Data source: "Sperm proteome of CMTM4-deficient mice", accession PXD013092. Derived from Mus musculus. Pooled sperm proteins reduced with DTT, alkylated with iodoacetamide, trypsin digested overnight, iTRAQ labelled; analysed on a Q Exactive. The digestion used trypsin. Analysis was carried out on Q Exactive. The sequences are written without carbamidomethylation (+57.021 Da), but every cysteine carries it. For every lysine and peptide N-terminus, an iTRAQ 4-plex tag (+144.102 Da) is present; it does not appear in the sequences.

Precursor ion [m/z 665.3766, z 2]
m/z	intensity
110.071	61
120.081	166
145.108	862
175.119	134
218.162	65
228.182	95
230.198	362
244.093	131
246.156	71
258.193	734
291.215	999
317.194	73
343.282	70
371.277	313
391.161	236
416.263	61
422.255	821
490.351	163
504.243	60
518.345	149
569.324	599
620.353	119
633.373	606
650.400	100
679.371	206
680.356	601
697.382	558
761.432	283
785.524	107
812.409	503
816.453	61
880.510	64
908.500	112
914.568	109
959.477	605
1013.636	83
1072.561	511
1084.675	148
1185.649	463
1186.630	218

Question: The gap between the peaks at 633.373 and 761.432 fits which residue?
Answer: Spacing 128.059 -> glutamine (Q), residue mass 128.059.

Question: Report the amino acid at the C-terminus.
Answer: Lysine, written K.

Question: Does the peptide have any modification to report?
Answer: Modifications to report: none.

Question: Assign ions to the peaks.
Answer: imm F (120.081); tag ion (145.108); a1 (230.198); int. DQ (244.093); b1 (258.193); y1 (291.215); a2 (343.282); b2 (371.277); int. FDQ (391.161); y2 (422.255); a3 (490.351); int. LFDQ (504.243); b3 (518.345); y3 (569.324); b4 (633.373); y4-H2O (679.371); y4-NH3 (680.356); y4 (697.382); b5 (761.432); y5 (812.409); a6 (880.510); b6 (908.500); y6 (959.477); y7 (1072.561)

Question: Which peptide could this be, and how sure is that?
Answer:
1) LLFDQFMK	99%

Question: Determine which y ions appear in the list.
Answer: y1, y2, y3, y4, y5, y6 and y7.

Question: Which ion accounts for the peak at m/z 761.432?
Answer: m/z 761.432 = b5; the first 5 residues (LLFDQ), charge 1+.

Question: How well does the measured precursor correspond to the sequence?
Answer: With a calculated m/z of 665.3776, the error comes to -1.5 ppm.

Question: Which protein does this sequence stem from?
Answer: Acyl-coenzyme A thioesterase THEM4 (Them4, Q3UUI3), residues 50 to 57.